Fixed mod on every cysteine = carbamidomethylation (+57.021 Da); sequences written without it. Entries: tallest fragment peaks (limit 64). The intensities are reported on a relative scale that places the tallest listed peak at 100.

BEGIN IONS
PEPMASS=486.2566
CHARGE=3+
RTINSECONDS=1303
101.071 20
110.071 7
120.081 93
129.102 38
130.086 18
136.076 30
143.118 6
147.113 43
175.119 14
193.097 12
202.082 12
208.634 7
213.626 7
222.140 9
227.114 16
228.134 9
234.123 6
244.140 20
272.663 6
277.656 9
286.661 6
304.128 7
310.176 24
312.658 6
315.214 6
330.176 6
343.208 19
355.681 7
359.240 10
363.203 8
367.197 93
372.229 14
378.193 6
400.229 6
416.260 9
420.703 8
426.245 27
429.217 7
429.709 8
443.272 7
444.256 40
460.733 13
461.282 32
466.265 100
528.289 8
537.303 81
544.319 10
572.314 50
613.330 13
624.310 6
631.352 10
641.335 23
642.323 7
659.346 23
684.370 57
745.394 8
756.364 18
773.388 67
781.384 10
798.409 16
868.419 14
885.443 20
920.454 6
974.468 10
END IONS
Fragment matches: 466.265 y_4, 367.197 y_3, 120.081 immonium F, 537.303 y_5, 773.388 b_7, 684.370 y_6, 572.314 b_5, 147.113 y_1, 444.256 b_4, 129.102 y_1-H2O, 136.076 immonium Y, 426.245 b_4-H2O, 310.176 y_2, 641.335 b_6-H2O, 659.346 b_6, 885.443 y_8, 101.071 immonium Q, 244.140 b_2, 343.208 b_3, 130.086 y_1-NH3, 756.364 b_7-NH3, 227.114 b_2-NH3, 798.409 y_7, 868.419 y_8-NH3, 460.733 b_8++, 202.082 int(SN), 974.468 b_9-NH3, 544.319 a_5, 631.352 a_6, 781.384 y_7-NH3, 416.260 a_4, 228.134 int(AVG), 277.656 b_5-H2O++, 745.394 a_7, 213.626 b_4-H2O++, 642.323 b_6-NH3, 330.176 b_6++, 920.454 b_8, 315.214 a_3, 378.193 b_7-H2O++, 286.661 b_5++
Sequence: SRVTQSNFAVGYK
ID confidence: high, 99%
Intensity explained: 83% | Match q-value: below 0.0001 | Species: Homo sapiens

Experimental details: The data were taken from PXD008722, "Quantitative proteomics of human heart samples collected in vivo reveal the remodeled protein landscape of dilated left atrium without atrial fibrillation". Source organism: Homo sapiens. Sample conditions: material: right atrium biopsy; clinical group: mitral valve regurgitation; fraction: 6. Digestion: trypsin. Instrument: Q Exactive, HCD.